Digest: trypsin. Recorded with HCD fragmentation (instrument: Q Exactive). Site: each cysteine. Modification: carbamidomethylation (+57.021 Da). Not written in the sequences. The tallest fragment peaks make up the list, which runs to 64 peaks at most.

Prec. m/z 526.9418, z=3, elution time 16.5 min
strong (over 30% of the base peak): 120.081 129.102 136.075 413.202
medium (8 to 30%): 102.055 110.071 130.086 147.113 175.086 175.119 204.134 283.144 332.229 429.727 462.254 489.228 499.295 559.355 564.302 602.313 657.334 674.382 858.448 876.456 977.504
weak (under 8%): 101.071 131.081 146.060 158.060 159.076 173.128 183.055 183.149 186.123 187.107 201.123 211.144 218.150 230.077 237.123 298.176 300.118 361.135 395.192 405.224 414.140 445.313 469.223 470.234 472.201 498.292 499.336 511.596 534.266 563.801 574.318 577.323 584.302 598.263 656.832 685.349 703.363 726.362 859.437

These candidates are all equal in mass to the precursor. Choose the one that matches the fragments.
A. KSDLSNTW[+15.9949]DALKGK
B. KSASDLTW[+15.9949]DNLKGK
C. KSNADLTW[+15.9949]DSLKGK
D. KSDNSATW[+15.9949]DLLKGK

Selected: B, KSASDLTW[+15.9949]DNLKGK.

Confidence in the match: 0.90
Labelled peaks:
- 147.113: y_1 +K
- 204.134: y_2 +G
- 332.229: y_3 +K
- 445.313: y_4 +L
- 559.355: y_5 +N
- 674.382: y_6 +D
- 876.456: y_7 +W[+15.9949]
- 977.504: y_8 +T
- 489.228: b_5
- 602.313: b_6 +L
- 703.363: b_7 +T
- 129.102: y_1-H2O
- 130.086: y_1-NH3
- 186.123: y_2-H2O
- 187.107: y_2-NH3
- 858.448: y_7-H2O
- 859.437: y_7-NH3
- 429.727: y_7-H2O 2+
- 472.201: b_5-NH3
- 584.302: b_6-H2O
- 685.349: b_7-H2O
- 574.318: a_6
- 361.135: int SASD